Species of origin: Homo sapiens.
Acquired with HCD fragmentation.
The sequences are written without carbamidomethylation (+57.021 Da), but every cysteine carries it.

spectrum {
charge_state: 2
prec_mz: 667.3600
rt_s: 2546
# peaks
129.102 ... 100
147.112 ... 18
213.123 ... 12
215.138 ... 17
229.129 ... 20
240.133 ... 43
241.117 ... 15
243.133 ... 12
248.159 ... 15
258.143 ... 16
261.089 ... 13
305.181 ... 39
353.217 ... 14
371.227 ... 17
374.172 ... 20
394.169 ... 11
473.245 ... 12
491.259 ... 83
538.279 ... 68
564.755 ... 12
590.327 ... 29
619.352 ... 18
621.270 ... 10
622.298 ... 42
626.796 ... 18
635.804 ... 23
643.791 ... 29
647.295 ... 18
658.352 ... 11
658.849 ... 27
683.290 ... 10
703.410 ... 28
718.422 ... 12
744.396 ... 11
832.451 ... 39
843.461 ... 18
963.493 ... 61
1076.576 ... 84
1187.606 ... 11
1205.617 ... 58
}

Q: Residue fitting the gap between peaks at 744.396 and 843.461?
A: The residue matching the gap of 99.065 is valine (V), residue mass 99.068.

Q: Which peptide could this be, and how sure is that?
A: KELMELVWGTK
P(correct): 99%

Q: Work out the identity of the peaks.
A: 129.102 y1-H2O | 1076.576 y9 | 491.259 y4 | 963.493 y8 | 1205.617 y10 | 240.133 b2-H2O | 305.181 y3 | 832.451 y7 | 590.327 y5 | 703.410 y6 | 658.849 p-NH3(2+) | 374.172 int ELM | 147.112 y1 | 843.461 b7 | 371.227 b3 | 215.138 int EL-CO | 258.143 b2 | 248.159 y2 | 241.117 b2-NH3 | 353.217 b3-H2O | 261.089 int ME | 473.245 y4-H2O | 243.133 int EL | 658.352 p-H2O(2+) | 1187.606 b10 | 744.396 b6

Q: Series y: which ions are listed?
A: y1, y2, y3, y4, y5, y6, y7, y8, y9 and y10.

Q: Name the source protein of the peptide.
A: Ubiquitin carboxyl-terminal hydrolase MINDY-3 (MINDY3, Q9H8M7), residues 6 to 16.

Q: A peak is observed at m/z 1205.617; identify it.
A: m/z 1205.617 is due to y10, that is, the last 10 residues (ELMELVWGTK), charge 1+.

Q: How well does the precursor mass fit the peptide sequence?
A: Against the calculated m/z of 667.3629, the error is -4.3 ppm.